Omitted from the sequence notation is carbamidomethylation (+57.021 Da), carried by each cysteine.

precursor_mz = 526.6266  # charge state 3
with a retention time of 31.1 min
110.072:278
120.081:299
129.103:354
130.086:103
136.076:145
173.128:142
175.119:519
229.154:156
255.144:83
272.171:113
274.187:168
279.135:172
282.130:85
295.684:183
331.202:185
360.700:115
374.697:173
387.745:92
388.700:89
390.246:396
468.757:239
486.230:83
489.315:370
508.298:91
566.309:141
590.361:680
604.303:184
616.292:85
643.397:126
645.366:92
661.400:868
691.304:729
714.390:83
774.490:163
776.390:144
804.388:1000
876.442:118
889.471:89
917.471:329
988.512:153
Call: FREEELLATVSKR
Assignment confidence: 0.99
Modified residues: none; Formula: C69H116N20O22; Error: +0.4 ppm; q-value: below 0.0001; Protein: acyl-CoA oxidase (MXAN_6432, Q1CYG7); Position in protein: 521-533; Precursor neutral mass: 1576.858 Da; Residues the ladder does not order: F1-E5, S11-K12
Assigned peaks: 120.081 immonium F | 175.119 y1 | 295.684 y5++ | 331.202 y6++ | 387.745 y7++ | 390.246 y3 | 489.315 y4 | 590.361 y5 | 661.400 y6 | 691.304 b5 | 774.490 y7 | 776.390 a6 | 804.388 b6 | 889.471 a7 | 917.471 b7 | 988.512 b8

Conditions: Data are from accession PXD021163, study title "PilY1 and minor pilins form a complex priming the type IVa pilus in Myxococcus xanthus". The sample originates from Myxococcus xanthus DK 1622. Proteolysis was carried out with trypsin. Tandem mass spectra were obtained on Q Exactive.